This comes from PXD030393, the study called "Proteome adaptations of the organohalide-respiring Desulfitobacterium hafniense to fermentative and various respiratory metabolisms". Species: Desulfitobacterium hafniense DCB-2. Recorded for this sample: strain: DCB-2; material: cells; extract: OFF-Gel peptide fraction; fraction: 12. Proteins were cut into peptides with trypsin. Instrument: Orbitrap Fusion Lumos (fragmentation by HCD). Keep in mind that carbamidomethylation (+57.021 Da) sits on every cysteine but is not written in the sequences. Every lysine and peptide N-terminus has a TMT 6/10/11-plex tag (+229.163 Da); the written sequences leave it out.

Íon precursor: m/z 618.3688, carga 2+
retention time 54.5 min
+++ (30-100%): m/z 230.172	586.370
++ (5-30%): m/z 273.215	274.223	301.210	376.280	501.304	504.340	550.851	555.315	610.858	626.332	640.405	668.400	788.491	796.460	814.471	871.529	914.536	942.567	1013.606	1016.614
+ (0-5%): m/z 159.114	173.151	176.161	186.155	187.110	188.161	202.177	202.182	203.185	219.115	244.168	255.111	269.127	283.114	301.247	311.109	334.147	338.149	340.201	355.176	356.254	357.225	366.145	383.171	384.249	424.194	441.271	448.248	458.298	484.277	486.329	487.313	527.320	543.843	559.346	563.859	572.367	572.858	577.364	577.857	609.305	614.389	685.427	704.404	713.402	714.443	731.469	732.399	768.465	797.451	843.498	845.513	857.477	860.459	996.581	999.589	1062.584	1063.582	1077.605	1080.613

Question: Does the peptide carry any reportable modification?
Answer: Yes, it bears oxidation on M2.

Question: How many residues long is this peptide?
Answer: 7 residues long.

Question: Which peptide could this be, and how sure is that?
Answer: AM(ox)GNIQK - 98%

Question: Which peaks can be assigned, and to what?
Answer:
  376.280 y1
  504.340 y2
  731.469 y4
  788.491 y5
  301.210 b1
  448.248 b2
  732.399 b5
  860.459 b6
  486.329 y2-H2O
  487.313 y2-NH3
  714.443 y4-NH3
  871.529 y6-CH4SO
  384.249 b2-CH4SO
  441.271 b3-CH4SO
  555.315 b4-CH4SO
  668.400 b5-CH4SO
  796.460 b6-CH4SO
  273.215 a1
  704.404 a5
  586.370 precursor-CH4SO 2+
  230.172 whole tag

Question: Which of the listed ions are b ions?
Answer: b1, b2, b5 and b6.

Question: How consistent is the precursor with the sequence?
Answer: A theoretical m/z of 618.3627 puts the error at +9.8 ppm.

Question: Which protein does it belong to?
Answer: Altronate dehydratase (Dhaf_4418, B8FVM1), residues 246 to 252.

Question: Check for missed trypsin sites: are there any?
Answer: Missed cleavages: none.